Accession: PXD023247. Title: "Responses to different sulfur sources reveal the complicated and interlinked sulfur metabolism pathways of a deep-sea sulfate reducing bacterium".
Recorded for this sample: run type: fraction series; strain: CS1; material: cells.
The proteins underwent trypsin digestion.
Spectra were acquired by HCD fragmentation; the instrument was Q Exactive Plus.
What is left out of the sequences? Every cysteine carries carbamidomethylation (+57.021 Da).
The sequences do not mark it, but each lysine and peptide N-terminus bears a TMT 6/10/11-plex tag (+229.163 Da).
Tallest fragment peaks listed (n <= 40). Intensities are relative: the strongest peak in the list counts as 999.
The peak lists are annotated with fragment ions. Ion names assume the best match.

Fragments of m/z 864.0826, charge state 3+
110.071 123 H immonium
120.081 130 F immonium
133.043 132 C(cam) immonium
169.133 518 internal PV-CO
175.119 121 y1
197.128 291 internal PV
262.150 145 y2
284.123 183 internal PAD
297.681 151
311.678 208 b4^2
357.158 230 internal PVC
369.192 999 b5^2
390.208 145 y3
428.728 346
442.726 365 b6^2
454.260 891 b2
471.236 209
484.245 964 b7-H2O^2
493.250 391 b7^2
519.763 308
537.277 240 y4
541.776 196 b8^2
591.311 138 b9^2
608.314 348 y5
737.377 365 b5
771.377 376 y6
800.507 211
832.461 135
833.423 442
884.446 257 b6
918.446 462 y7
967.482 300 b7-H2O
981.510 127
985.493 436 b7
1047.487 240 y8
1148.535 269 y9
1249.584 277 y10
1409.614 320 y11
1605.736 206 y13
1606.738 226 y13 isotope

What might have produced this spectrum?
SHPADFTPVCTTEFYAFQSR
Chance of being right: 0.99

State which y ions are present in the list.
y1, y2, y3, y4, y5, y6, y7, y8, y9, y10, y11 and y13.

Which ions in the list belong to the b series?
b2, b4, b5, b6, b7, b8 and b9.

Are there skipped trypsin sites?
It has none.

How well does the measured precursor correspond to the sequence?
The error is +3.8 ppm, given a calculated m/z of 864.0793.